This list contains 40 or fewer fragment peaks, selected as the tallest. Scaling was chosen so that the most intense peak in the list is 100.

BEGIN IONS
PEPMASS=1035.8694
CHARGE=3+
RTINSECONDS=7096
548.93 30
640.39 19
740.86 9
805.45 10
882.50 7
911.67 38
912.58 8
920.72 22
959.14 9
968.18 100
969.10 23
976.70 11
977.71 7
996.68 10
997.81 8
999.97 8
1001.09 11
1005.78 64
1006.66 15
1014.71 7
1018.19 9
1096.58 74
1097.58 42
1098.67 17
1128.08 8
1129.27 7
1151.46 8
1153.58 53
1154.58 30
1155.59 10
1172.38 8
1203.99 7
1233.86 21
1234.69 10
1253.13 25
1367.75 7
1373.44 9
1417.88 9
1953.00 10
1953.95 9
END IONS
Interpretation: [+304.2071]-TDTLQIEDFLEETLGPPDFPSLAPR, probability 0.90
Backbone bonds with an ion: 7 of 24
Protein: Chloride intracellular channel protein 3 (CLIC3, O95833)
Residues: 73-97
Species: Homo sapiens
Precursor neutral mass: 3104.586 Da
Interpreted peaks: y(10)²⁺ = 548.93, y(6) = 640.39, b(10)²⁺ or y(14)-NH3²⁺ = 740.86, b(13)-H2O²⁺ = 911.67, b(13)²⁺ = 920.72, b(14)-H2O²⁺ = 968.18, b(6) = 976.70, b(6) isotope = 977.71, b(15)-H2O²⁺ = 996.68, y(18)²⁺ = 1001.09, b(15)²⁺ = 1005.78, y(10) = 1096.58, y(10) isotope = 1097.58, y(11) = 1153.58, y(11) isotope = 1154.58, b(19)²⁺ or y(22)-H2O²⁺ = 1233.86, b(22)-H2O²⁺ = 1373.44, b(23)²⁺ = 1417.88, b(14) = 1953.00, b(14) isotope = 1953.95

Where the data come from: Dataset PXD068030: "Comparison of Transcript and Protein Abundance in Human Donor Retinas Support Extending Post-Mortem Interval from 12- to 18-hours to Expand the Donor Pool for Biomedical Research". Species sampled: Homo sapiens. Experimental condition: material: retina (macular punch inferior to fovea); mixed in multiplex: post-mortem interval 12 h and 18 h, 7 donors; fraction: high pH fraction 26% acetonitrile. Proteins were subjected to digestion with trypsin. Acquisition details: instrument Orbitrap Eclipse, fragmentation CID. Fragment masses are of low resolution, good to about 0.5 m/z.